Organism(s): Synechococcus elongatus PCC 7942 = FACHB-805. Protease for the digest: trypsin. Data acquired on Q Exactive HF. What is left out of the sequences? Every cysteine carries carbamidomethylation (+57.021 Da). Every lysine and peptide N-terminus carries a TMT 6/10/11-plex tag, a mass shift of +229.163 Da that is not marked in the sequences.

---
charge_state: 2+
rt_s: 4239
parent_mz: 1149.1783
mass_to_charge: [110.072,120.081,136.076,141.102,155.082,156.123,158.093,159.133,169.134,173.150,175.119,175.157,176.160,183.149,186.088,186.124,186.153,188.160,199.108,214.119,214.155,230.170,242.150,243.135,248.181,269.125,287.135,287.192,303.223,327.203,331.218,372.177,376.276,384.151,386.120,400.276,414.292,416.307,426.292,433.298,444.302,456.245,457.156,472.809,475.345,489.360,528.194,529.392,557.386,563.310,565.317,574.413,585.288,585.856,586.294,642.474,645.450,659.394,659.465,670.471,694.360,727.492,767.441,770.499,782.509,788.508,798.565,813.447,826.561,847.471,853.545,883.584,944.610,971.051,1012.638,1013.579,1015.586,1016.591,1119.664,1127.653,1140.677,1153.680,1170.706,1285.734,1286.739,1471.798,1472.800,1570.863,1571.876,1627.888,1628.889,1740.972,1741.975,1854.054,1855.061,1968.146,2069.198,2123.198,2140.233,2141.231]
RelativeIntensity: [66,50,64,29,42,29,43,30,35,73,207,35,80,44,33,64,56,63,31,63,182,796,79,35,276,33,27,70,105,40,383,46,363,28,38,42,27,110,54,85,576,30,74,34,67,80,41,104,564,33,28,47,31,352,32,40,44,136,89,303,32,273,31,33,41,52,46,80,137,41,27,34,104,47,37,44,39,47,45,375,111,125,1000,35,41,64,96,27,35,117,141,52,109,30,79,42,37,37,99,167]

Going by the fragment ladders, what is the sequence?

The precursor's neutral mass is 2296.342 Da, given m/z 1149.1783 and charge 2+.

y ions read from the C-terminal end; the starting point is water plus a proton (19.018):
y1 376.276: +357.258 = K(+229.16)
y2 489.360: +113.084 = L/I
y4 659.465: +170.105 = possibly A + V, or G + L/I
y5 788.508: +129.043 = E
y6 944.610: +156.102 = R
y8 1170.706: +226.096 = possibly E + P
y9 1285.734: +115.028 = D
y 1471.798: +186.064 = possibly W, or A + D, or E + G
y 1570.863: +99.065 = V
y 1627.888: +57.025 = G
y 1740.972: +113.084 = L/I
y 1854.054: +113.082 = L/I
MH+ exceeds the last y ion by 443.30, corresponding to possibly L/I + T, after taking off the terminal +229.16

b ladder, starting at 1.007 for a proton, read from the N-terminus:
b1 331.218: +330.211 = T with the terminal +229.16
b2 444.302: +113.084 = L/I
b3 557.386: +113.084 = L/I
b4 670.471: +113.085 = L/I
b5 727.492: +57.021 = G
b6 826.561: +99.069 = V
b7 883.584: +57.023 = G
b9 1127.653: +244.069 = possibly D + E, or M(+15.99) + P

Joining the ladders at b 883.584 and y 1285.734: 129.04 = E

Reading, N- to C-terminus: TLLLGVGED[gap 226.096]RE[gap 170.105]LK (unresolved stretches are given as masses). Leu and Ile weigh the same, so both are written L.

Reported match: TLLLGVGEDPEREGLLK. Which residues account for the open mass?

226.096 Da is PE, whose residues add up to 226.095.
170.105 Da is GL, whose residues add up to 170.106.
Calculated mass 2296.341 Da; observed 2296.342 Da.

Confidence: high
Ions assigned: 376.28: y1 | 489.36: y2 | 659.47: y4 | 788.51: y5 | 944.61: y6 | 1170.71: y8 | 585.86: y8^2+ | 1285.73: y9 | 1471.80: y11 | 1570.86: y12 | 1627.89: y13 | 1740.97: y14 | 1854.05: y15 | 331.22: b1 | 444.30: b2 | 557.39: b3 | 670.47: b4 | 727.49: b5 | 826.56: b6 | 883.58: b7 | 1127.65: b9 | 770.50: y5-H2O | 1153.68: y8-NH3 | 426.29: b2-H2O | 303.22: a1 | 416.31: a2 | 529.39: a3 | 642.47: a4 | 798.57: a6 | 214.12: internal GVG | 327.20: internal LGVG | 230.17: cleaved tag | 1286.74: y9 isotope | 1472.80: y11 isotope | 1571.88: y12 isotope | 1628.89: y13 isotope